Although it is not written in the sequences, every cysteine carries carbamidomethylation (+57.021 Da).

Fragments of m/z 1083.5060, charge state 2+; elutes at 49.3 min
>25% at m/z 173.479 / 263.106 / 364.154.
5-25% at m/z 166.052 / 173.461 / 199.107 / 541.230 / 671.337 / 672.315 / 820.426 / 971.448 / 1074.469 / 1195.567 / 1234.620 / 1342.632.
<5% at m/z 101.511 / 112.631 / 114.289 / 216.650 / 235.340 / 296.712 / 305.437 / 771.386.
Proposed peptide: EETQALVDATHFPTYVTPM(+15.99) (fairly high)
Modifications: oxidation on M19
Molecular formula: C96H144N22O33S
Intensity explained: 63%
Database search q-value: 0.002
Termini: one end was not made by the enzyme
Annotated peaks: 166.052 (y_1) | 199.107 (y_2-CH4SO) | 263.106 (y_2) | 364.154 (y_3) | 541.230 (b_5-H2O) | 672.315 (b_6) | 771.386 (b_7) | 971.448 (y_8) | 1195.567 (b_11) | 1342.632 (b_12)

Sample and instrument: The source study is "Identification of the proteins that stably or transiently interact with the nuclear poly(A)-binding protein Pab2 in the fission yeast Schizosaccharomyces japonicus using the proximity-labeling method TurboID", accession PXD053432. Source organism: Schizosaccharomyces japonicus. The sample: material: vegetative cells; genotype: parental strain (untagged); treatment: no bait (parental control); extract: streptavidin enrichment of biotinylated proteins. For digestion, trypsin was used. MS instrument: Orbitrap Fusion | fragmentation: HCD.